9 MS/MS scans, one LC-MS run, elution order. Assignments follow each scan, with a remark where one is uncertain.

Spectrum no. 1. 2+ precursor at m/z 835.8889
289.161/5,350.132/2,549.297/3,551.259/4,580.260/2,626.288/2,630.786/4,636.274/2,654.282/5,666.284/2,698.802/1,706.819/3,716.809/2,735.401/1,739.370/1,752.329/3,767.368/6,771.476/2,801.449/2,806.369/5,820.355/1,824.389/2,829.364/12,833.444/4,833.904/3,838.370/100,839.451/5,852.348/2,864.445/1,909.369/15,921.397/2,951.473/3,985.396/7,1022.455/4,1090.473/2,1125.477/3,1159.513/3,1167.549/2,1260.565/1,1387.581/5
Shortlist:
  LSSSESESESVSSSIR | very likely, 90%
Mods: none | Formula: C65H111N19O32 | Theoretical neutral mass: 1669.7643 Da | Stretches of unproven order: L1-E5, S6-E7, S10-V11, S12-R16
Peak identities: 549.297: y5, 735.401: y7, 864.445: y8, 951.473: y9, 1167.549: y11

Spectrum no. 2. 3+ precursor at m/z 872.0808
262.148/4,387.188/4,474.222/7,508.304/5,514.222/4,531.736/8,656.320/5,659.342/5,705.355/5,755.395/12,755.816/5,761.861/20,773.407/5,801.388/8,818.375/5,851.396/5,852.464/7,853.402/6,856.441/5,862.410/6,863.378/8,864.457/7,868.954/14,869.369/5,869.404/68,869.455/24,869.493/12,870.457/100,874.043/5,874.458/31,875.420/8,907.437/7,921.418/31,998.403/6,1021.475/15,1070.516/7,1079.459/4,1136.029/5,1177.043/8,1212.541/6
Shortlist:
  SSVAEVTVPSSPYKHEDPTEPDSR | very likely, 90%
Mods: none | Formula: C111H172N30O43 | Theoretical neutral mass: 2613.2195 Da | Stretches of unproven order: S1-E5, T7-V8, S10-D17, P18-D22, S23-R24
Peak identities: 262.148: y2, 387.188: internal SVAE, 474.222: b5, 514.222: y9-H2O^2, 656.320: b7-H2O, 755.395: b8-H2O, 773.407: b8, 801.388: y7, 870.457: b9, 907.437: b17^2, 921.418: y16^2, 1021.475: y18^2, 1177.043: b22^2

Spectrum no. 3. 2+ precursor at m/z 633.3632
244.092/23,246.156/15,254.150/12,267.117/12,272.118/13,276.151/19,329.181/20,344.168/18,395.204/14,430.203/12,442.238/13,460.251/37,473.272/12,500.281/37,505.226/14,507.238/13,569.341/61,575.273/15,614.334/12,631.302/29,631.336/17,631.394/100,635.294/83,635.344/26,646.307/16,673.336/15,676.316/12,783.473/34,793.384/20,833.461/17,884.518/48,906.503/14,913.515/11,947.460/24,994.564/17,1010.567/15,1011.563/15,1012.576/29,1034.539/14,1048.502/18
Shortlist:
  GPVQTTLPPLSR | very likely, 90%
Mods: none | Formula: C56H96N16O17 | Theoretical neutral mass: 1264.7139 Da | Stretches of unproven order: G1-V3, T6-L7, P8-R12
Peak identities: 254.150: b3, 329.181: internal VQT, 569.341: y5, 783.473: y7, 884.518: y8, 994.564: y9-H2O, 1012.576: y9

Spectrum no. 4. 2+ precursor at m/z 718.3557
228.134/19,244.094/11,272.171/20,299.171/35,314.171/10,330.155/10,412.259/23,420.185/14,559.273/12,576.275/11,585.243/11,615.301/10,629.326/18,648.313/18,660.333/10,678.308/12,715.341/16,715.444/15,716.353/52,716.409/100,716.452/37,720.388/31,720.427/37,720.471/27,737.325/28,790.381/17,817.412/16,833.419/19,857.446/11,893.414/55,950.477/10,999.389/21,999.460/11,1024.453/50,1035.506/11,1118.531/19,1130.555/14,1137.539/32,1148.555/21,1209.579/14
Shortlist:
  NLALMGVSC(+57.02)GTQGK | very likely, 90%
Mods: carbamidomethylation on C9 | Formula: C58H102N18O20S2 | Theoretical neutral mass: 1434.6959 Da | Stretches of unproven order: N1-L2, G6-V7, S8-K14
Peak identities: 228.134: b2, 299.171: b3, 412.259: b4, 737.325: y7, 893.414: y9, 1024.453: y10, 1137.539: y11

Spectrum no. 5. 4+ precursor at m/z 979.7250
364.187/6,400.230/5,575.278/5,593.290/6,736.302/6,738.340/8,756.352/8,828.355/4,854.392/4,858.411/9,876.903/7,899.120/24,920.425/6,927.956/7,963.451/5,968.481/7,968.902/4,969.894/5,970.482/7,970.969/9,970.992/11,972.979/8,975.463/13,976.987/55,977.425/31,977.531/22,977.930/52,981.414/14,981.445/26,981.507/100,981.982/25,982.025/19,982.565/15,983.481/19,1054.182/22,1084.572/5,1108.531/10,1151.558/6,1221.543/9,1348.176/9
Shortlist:
  SIYTQYYSNTPSTPLSTASPYHSPSVSLIHASPSM(+15.99)K | toss-up, 60%
Peak identities: 364.187: b3, 575.278: b5-H2O, 593.290: b5, 738.340: b6-H2O, 756.352: b6, 899.120: y26^3, 970.969: y18^2, 975.463: prec-NH3^4, 981.507: y9-H2O, 1054.182: y30^3, 1108.531: y31^3, 1221.543: b10, 1348.176: y26^2

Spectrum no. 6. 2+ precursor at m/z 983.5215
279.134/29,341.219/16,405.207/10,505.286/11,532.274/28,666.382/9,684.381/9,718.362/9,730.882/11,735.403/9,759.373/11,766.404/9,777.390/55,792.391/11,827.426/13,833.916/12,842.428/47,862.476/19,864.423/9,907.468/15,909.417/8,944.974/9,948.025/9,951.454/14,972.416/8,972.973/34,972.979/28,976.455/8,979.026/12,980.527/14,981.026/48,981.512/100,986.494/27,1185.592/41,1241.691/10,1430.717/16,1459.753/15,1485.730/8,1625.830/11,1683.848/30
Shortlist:
  GVESEIESEIVKPVEPPK | toss-up, 60%
Peak identities: 341.219: y3, 666.382: y6, 1625.830: b15

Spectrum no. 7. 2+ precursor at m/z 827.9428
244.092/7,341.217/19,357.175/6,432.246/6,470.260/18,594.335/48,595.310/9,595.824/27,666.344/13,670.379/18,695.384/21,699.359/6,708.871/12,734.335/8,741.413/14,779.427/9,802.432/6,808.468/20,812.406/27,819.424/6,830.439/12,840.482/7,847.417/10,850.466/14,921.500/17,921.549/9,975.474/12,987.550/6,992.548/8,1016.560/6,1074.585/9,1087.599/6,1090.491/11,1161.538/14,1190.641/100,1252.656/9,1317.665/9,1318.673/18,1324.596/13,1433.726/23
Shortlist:
  AIAFSDEIITPPPQR | very likely, 90%
Mods: none | Formula: C75H119N19O23 | Theoretical neutral mass: 1653.8726 Da | Stretches of unproven order: A1-F4, S5-E7, P11-R15
Peak identities: 594.335: y5, 695.384: y6, 734.335: b7, 808.468: y7, 819.424: prec-NH3^2, 847.417: b8, 921.549: y8, 1252.656: y11
Likely also present: TIIYADYPEQWPR (2+, m/z 826.41): 812.406: y6, 975.474: y7, 1090.491: y8, 1161.538: y9, 1324.596: y10

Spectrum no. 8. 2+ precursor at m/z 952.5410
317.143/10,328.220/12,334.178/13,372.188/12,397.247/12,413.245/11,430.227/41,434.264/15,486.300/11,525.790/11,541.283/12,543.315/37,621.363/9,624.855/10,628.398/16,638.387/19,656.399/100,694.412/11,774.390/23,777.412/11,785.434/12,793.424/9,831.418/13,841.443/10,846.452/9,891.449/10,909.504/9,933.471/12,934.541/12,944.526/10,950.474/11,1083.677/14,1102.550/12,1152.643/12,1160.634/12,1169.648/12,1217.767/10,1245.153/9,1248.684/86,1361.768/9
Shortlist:
  LLTSQLPIESQFISSLK | very likely, 90%
Mods: none | Formula: C87H146N20O27 | Theoretical neutral mass: 1903.0666 Da | Stretches of unproven order: L1-T3, S4-Q5, P7-E9, S10-Q11, F12-I13, S14-K17
Peak identities: 317.143: internal TSQ, 328.220: b3, 397.247: b4-H2O, 430.227: internal LTSQ, 434.264: y4, 543.315: b5, 638.387: b6-H2O, 656.399: b6, 694.412: y6, 909.504: y8, 1248.684: y11, 1361.768: y12

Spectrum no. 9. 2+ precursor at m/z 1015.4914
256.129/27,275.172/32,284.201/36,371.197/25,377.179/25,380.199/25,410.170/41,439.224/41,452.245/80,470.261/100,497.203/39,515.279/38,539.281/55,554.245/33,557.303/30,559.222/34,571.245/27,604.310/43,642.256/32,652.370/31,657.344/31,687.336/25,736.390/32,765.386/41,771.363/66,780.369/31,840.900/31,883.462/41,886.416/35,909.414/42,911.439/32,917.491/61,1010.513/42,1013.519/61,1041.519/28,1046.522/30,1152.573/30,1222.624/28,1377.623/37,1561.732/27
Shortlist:
  VLAGEWDDVETYLSGFTK | very likely, 90%
Mods: none | Formula: C93H136N20O31 | Theoretical neutral mass: 2028.9680 Da | Stretches of unproven order: V1-L2, G4-E5, W6-D7, D8-Y12, G15-K18
Peak identities: 284.201: b3, 452.245: y4, 470.261: b5, 539.281: y5, 652.370: y6, 771.363: b7, 909.414: y16^2

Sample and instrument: Organism: Arabidopsis thaliana. Conditions of this sample: extract: IgG bead affinity purification, in-gel tryptic digest. Digestion of the proteins employed trypsin. Acquisition instrument: maXis.